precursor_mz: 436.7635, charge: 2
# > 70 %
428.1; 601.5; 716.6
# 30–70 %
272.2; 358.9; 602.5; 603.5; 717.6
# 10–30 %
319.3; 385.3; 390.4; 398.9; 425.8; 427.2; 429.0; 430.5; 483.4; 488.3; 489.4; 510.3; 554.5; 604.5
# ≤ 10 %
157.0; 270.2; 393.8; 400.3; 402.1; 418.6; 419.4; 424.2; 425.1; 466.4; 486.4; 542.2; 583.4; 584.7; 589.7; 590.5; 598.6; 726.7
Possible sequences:
1. GVLNVAATK, 0.99
Chemical formula: C38H69N11O12
Calculated monoisotopic mass: 871.5127 Da
Mass error: -0.3 ppm
Matched intensity: 52%
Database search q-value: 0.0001
Protein: RuBisCO large subunit-binding protein subunit alpha, chloroplastic (SELMODRAFT_104038, D8RRA0)
Location: 273-281
Protein's organism: Selaginella moellendorffii
Residues the ladder does not order: G1-V2, A7-T8
Annotation: b3 (270.2), y3 (319.3), y7++ (358.9), y4 (390.4), precursor-H2O++ (428.1), b5-NH3 (466.4), b5 (483.4), y5 (489.4), b6 (554.5), y6 (603.5), y6 isotope (604.5), y7 (716.6), y7 isotope (717.6), b8 (726.7)

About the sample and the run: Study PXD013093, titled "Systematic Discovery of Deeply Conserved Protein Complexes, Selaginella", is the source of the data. Biological source: Selaginella moellendorffii. Sample conditions: run type: fraction series; material: green tissue; extract: native protein extract, size exclusion chromatography; fraction: SEC fraction 26. Enzyme: trypsin. Tandem mass spectra were obtained on Orbitrap Fusion Lumos. MS2 resolution: low (0.5 m/z tolerance).